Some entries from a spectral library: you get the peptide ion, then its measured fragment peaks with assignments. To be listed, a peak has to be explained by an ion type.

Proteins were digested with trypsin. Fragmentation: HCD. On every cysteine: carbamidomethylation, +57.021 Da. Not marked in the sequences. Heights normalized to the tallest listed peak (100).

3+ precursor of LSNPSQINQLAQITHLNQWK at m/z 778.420
(173.129 47) "a2"
(201.124 100) "b2"
(295.141 58) "PSQ-18 internal"
(313.151 62) "PSQ internal"
(333.192 55) "y2"
(575.293 84) "y4"
(673.694 58) "y17^3"
(688.382 51) "y5"
(722.385 41) "b7-18"
(825.443 73) "y6"
(926.487 90) "y7"
(961.511 42) "y16^2"
(1001.525 52) "y17-17^2"
(1010.061 80) "y17^2"
(1039.562 50) "y8"
(1167.624 44) "y9"
(1238.674 89) "y10"
(1351.747 40) "y11"
Estimated probability: 0.99

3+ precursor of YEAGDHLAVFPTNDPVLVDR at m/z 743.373
(169.134 9) "PV-28 internal"
(171.113 10) "AV internal"
(175.119 23) "y1"
(197.129 9) "PV internal"
(265.118 13) "a2"
(293.114 8) "b2"
(349.715 9) "y6^2"
(389.214 9) "y3"
(428.178 18) "PTND internal"
(502.299 21) "y4"
(563.301 12) "y10^2"
(601.366 11) "y5"
(673.259 12) "b6"
(698.420 100) "y6"
(758.348 9) "a7"
(786.343 15) "b7"
(813.445 14) "y7"
(857.379 32) "b8"
(927.493 20) "y8"
(956.447 35) "b9"
(1028.536 16) "y9"
(1103.519 28) "b10"
(1108.570 9) "y10-17"
(1125.592 26) "y10"
Estimated probability: 0.99

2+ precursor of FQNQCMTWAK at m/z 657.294
(101.071 5) "immonium Q"
(120.081 100) "immonium F"
(129.102 13) "y1-18"
(130.086 9) "y1-17"
(147.113 16) "y1"
(159.092 6) "immonium W"
(218.150 11) "y2"
(243.109 6) "QN internal"
(259.108 9) "b2-17"
(276.134 18) "b2"
(404.229 11) "y3"
(505.277 10) "y4"
(574.755 5) "y9-18^2"
(636.317 5) "y5"
(796.346 8) "y6"
(907.378 4) "y7-17"
(1021.423 4) "y8-17"
(1038.452 15) "y8"
Estimated probability: 0.99

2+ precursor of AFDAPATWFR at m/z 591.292
(88.040 4) "immonium D"
(120.081 100) "immonium F"
(141.102 7) "AP-28 internal"
(159.092 4) "immonium W"
(169.097 10) "AP internal"
(175.119 17) "y1"
(191.118 77) "a2"
(219.113 34) "b2"
(263.103 18) "FD internal"
(270.145 6) "PAT internal"
(305.163 4) "y2-17"
(322.186 5) "y2"
(334.140 57) "b3"
(389.206 8) "y6^2"
(508.267 5) "y3"
(609.315 9) "y4"
(680.351 10) "y5"
(760.379 4) "y6-17"
(777.404 77) "y6"
(848.442 23) "y7"
(963.468 31) "y8"
Estimated probability: 0.99